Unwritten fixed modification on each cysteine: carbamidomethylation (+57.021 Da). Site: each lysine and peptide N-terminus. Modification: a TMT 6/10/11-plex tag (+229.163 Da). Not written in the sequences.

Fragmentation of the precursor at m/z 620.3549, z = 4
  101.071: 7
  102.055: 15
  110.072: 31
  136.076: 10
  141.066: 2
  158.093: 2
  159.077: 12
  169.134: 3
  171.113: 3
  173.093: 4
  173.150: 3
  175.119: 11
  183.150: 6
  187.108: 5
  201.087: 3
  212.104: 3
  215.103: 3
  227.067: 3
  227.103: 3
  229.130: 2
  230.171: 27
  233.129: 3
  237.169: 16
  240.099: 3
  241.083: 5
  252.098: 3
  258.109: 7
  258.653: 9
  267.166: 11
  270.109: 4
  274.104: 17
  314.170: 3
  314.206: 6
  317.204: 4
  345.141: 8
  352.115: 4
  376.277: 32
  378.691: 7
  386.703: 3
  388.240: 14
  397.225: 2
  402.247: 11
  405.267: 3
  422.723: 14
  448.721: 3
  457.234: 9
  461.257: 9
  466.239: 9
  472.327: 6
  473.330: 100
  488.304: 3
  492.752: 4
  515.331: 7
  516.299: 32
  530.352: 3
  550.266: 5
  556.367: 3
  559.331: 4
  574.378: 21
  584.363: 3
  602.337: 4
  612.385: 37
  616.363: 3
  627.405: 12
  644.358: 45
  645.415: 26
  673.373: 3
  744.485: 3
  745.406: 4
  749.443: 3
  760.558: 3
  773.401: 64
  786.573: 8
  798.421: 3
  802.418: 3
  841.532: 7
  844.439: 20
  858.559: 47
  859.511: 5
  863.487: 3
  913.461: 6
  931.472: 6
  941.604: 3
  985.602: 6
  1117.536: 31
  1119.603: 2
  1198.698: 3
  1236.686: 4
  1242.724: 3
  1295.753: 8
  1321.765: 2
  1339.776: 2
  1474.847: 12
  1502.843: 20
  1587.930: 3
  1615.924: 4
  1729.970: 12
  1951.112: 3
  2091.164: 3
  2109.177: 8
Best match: RKDPEGTPYINHPIGVAR (prob. 99%)
Elemental formula: C105[13C]8H182N30[15N]2O30
Calculated monoisotopic mass: 2477.3909 Da
Precursor mass error: -0.2 ppm
Organism: Homo sapiens
Observed mass: 2477.390 Da
Residues the ladder does not order: R1-D3, P4-T7, G15-A17
Explained peaks: 858.56 = b3+ | 612.39 = y6+ | 110.07 = imm H | 230.17 = tag ion | 1502.84 = b9+ | 102.06 = imm E | 1474.85 = a9+ | 1729.97 = b11+ | 402.25 = y4+ | 175.12 = y1+ | 136.08 = imm Y | 515.33 = y5+ | 841.53 = b3-NH3+ | 1236.69 = y11+ | 1615.92 = b10+ | 802.42 = y15-NH3++ | 1242.72 = b7+ | 1587.93 = a10+ | 749.44 = y7+ | 863.49 = y8+ | 1321.77 = b8-H2O+ | 158.09 = y1-NH3+ | 1339.78 = b8+ | 229.13 = y2-NH3+

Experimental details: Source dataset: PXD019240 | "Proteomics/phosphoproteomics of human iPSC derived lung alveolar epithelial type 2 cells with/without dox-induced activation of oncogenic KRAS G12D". In terms of species, the sample is from Homo sapiens. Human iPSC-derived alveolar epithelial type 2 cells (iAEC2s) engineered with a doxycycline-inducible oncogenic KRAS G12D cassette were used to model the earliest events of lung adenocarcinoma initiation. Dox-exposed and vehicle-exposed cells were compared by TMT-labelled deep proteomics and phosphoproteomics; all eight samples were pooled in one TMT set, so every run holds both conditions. Recorded for this sample: strain: iPSC line with NKX2-1 GFP and SFTPC tdTomato reporters; material: iPSC-derived alveolar epithelial type 2 cells; genotype: doxycycline-inducible KRAS G12D in AAVS1; extract: whole proteome; tmt mix: doxycycline vs vehicle. Enzyme: trypsin. Source instrument: Q Exactive HF-X. Fragment peaks have been charge-reduced to 1+ wherever their charge could be determined.